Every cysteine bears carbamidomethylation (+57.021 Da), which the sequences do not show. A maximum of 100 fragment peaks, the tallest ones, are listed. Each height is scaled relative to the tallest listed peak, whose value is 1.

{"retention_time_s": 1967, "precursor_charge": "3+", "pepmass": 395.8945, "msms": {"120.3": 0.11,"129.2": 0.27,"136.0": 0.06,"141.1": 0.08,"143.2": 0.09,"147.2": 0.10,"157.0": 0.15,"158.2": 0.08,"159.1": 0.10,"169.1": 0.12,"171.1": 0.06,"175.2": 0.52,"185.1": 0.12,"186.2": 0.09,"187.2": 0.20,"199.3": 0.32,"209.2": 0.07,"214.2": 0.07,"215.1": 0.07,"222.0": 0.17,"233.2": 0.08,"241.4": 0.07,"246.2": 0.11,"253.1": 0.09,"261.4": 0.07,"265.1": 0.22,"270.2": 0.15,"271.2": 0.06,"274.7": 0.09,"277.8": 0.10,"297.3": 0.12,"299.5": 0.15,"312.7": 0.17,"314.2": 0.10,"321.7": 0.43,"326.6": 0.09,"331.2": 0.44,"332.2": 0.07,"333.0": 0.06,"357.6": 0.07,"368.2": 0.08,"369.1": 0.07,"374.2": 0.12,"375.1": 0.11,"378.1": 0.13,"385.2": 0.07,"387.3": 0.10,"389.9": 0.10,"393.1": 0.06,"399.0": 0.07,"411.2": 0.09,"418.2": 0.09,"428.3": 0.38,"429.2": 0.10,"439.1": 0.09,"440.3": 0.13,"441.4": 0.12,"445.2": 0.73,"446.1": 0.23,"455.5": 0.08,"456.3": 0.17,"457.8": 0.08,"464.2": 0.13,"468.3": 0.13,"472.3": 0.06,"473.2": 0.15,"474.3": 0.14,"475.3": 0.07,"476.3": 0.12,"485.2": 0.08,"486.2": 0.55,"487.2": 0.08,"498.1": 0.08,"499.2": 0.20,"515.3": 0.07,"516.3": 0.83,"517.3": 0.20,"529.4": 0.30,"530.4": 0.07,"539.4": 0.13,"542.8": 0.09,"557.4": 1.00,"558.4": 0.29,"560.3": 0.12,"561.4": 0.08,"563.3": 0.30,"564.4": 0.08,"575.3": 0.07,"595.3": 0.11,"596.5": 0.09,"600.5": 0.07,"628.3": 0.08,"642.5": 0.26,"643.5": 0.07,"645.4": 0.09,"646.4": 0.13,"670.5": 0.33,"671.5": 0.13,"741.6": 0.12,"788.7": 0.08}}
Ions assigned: y1 175.2, y3 331.2, y4 445.2, y5 516.3, y10(2+) 542.8, b2 215.1, b5 557.4, b6 670.5, b8(2+) 428.3, y3-NH3 314.2, b4-H2O 468.3, a2 187.2, b4 or y9(2+) 486.2, y4 iso1 446.1, y5 iso1 517.3, b5 iso1 558.4, b6 iso1 671.5
Sequence: TLRDAIANGVR [0.99]
Monoisotopic mass: 1184.6626 Da; Mass error: -0.8 ppm; Matched intensity: 39%; Bonds covered: 7 of 10; Stretches of unproven order: R3-A5, G9-V10

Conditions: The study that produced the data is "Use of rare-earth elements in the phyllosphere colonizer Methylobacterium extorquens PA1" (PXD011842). The biological source of the sample is Methylorubrum extorquens PA1. Recorded for this sample: strain: PA1; material: bacterial cells. Enzyme: trypsin. The instrument was Orbitrap Fusion, and the fragmentation method was HCD. Fragment m/z values are accurate only to about 0.5.